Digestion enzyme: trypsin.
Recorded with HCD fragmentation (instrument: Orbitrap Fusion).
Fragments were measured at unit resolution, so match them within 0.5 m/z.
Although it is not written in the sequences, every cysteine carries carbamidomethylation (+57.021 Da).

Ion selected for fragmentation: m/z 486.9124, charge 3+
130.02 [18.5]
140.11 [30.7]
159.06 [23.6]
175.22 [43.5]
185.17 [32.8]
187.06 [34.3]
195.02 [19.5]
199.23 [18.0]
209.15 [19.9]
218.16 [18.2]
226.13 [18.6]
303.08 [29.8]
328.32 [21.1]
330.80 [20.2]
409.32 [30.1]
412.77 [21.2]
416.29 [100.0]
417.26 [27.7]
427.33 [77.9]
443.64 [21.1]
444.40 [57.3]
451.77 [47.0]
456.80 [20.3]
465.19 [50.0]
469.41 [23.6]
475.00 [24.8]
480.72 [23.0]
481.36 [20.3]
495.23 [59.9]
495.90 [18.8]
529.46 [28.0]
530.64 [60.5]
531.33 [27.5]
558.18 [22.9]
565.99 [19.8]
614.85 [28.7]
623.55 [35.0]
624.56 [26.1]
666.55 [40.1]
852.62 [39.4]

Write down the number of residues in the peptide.
A total of 12 residues.

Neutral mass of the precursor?
Result 1457.715 Da; calc: (m/z − 1.00728) × 3.

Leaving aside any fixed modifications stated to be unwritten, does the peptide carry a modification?
Yes. Reportable: cyclisation to pyroglutamate on the N-terminus.

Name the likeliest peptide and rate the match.
(-17.03)-QTGEAHWHILQR [0.99]

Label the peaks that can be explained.
imm(W): 159.06
y1: 175.22
a2: 185.17
y7+++: 330.80
y3: 416.29
y3 13C: 417.26
b8-H2O++: 456.80
precursor-H2O+++: 481.36
y7++: 495.23
y4: 529.46
y8++: 530.64
y5: 666.55
y6: 852.62

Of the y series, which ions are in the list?
y1, y3, y4, y5, y6, y7 and y8.